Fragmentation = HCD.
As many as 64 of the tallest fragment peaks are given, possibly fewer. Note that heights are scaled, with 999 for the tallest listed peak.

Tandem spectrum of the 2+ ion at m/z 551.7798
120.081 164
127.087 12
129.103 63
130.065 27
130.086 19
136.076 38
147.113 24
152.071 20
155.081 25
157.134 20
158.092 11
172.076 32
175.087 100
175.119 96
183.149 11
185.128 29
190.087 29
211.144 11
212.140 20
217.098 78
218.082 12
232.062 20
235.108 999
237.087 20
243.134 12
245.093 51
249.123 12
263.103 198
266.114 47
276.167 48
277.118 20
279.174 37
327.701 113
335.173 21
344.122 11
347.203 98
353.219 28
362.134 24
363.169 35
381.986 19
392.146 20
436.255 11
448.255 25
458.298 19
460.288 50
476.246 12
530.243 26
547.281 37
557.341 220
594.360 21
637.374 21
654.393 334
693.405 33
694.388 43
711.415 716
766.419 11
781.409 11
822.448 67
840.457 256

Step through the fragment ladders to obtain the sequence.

For the precursor at m/z 551.7798 in charge state 2+, the neutral mass is 1101.545 Da.

The y-ion series, read from the C-terminus, with a start of 19.018 (water plus a proton):
y1 175.119: +156.101 = R
y2 276.167: +101.048 = T
y3 347.203: +71.036 = A
y4 460.288: +113.085 = L/I
y5 557.341: +97.053 = P
y6 654.393: +97.052 = P
y7 711.415: +57.022 = G
y8 840.457: +129.042 = E
Final y -> MH+: 262.10 = a gap (could be D + F, or M + M, in either order)

b ladder as read from the N-terminus, with a proton (1.007) as the base:
b2 263.103: +262.096 = a gap (could be D + F, or M + M, in either order)
b3 392.146: +129.043 = E

These steps get as far as [262.096]EGPPLATR, leaving the gaps open. L stands for leucine or isoleucine, which have the same mass.

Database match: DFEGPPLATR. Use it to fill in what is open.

262.096 Da is DF, whose residues add up to 262.095.
Calculated mass 1101.545 Da; observed 1101.545 Da.

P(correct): 0.99
Fragment annotation: 175.119 [y1] | 276.167 [y2] | 347.203 [y3] | 460.288 [y4] | 557.341 [y5] | 279.174 [y5++] | 654.393 [y6] | 327.701 [y6++] | 711.415 [y7] | 840.457 [y8] | 263.103 [b2] | 392.146 [b3] | 158.092 [y1-NH3] | 693.405 [y7-H2O] | 694.388 [y7-NH3] | 822.448 [y8-H2O] | 245.093 [b2-H2O] | 235.108 [a2] | 127.087 [int. GP-CO] | 155.081 [int. GP] | 157.134 [int. LA-CO] | 183.149 [int. PL-CO] | 185.128 [int. LA] | 211.144 [int. PL] | 249.123 [int. FE-CO] | 277.118 [int. FE] | 120.081 [Imm-F]